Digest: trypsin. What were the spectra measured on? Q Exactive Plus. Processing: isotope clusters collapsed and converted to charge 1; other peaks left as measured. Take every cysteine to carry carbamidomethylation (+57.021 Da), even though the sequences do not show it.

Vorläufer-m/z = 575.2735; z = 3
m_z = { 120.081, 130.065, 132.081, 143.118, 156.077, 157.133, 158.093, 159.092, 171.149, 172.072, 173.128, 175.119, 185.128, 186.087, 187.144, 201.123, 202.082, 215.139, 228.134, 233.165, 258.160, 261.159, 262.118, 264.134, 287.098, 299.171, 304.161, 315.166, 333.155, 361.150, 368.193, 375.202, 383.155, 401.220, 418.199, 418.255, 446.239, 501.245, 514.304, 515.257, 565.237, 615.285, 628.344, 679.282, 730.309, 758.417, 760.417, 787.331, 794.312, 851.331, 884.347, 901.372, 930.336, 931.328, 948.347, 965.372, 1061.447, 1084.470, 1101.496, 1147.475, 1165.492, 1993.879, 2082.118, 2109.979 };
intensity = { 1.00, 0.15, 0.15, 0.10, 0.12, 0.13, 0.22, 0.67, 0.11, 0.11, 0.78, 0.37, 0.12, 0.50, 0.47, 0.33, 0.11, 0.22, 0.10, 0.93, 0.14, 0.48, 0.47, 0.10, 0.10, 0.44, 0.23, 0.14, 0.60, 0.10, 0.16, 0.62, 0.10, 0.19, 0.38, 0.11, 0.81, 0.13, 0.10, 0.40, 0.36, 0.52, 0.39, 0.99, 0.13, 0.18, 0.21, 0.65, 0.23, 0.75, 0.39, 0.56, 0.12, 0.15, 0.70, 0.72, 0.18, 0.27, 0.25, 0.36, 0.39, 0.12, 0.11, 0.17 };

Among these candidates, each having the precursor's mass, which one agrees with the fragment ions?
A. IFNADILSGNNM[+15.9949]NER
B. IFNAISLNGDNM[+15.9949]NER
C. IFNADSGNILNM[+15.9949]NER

Candidate B: IFNAISLNGDNM[+15.9949]NER. Per candidate, the matched b and y ions number 8 for A, 12 for B and 8 for C.

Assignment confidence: 99%
Annotated peaks: 175.119 (y1 +R), 304.161 (y2 +E), 418.199 (y3 +N), 565.237 (y4 +M[+15.9949]), 679.282 (y5 +N), 794.312 (y6 +D), 851.331 (y7 +G), 965.372 (y8 +N), 1165.492 (y10 +SL), 261.159 (b2 +IF), 375.202 (b3 +N), 446.239 (b4 +A), 158.093 (y1-NH3), 501.245 (y4-CH4SO), 615.285 (y5-CH4SO), 730.309 (y6-CH4SO), 787.331 (y7-CH4SO), 901.372 (y8-CH4SO), 948.347 (y8-NH3), 1101.496 (y10-CH4SO), 1147.475 (y10-H2O), 628.344 (b6-H2O), 233.165 (a2), 157.133 (int(AI-CO)), 172.072 (int(NG)), 173.128 (int(IS-CO)), 185.128 (int(AI)), 186.087 (int(NA)), 201.123 (int(IS)), 228.134 (int(LN)), 262.118 (int(FN)), 287.098 (int(NGD)), 299.171 (int(NAI)), 315.166 (int(SLN)), 333.155 (int(FNA)), 120.081 (F immonium)